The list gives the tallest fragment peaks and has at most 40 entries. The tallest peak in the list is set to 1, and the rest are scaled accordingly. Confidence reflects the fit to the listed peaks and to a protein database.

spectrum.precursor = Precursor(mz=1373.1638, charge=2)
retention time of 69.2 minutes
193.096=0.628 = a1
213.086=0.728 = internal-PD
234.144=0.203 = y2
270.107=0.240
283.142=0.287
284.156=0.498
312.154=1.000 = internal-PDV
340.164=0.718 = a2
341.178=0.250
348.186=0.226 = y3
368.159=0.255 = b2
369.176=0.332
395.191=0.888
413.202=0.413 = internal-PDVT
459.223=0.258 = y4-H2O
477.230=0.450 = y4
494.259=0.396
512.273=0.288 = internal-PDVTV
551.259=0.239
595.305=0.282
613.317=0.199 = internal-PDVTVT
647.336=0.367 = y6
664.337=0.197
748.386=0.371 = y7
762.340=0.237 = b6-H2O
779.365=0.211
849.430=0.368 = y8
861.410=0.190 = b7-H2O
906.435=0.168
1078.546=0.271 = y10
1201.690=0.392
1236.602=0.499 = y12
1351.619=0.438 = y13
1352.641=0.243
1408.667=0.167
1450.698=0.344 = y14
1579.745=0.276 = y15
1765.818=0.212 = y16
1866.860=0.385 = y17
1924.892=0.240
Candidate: (+57.02)-YFPDVTVTWEVDGTTQTTGIENSK - 35%; alternatively YFPD(+57.02)VTVTWEVDGTTQTTGIENSK - 15%
The peaks do not settle the modification site.
Neutral mass: 2744.313 Da

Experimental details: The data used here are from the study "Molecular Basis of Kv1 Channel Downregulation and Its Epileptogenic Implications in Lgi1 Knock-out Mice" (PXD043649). Source species: Mus musculus. The study asks why Kv1 potassium channels are downregulated in Lgi1 knock-out mice, a model of autosomal dominant lateral temporal lobe epilepsy. Kv1.2 complexes were immunoprecipitated from brains or hippocampi of wild type and Lgi1 knock-out juvenile mice in triplicate and analysed by mass spectrometry to compare the Kv1 interactome. Sample conditions: extract: anti-Kv1.2 immunoprecipitate (CHAPS-solubilised). Cleavage enzyme: trypsin. Instrument = Q Exactive.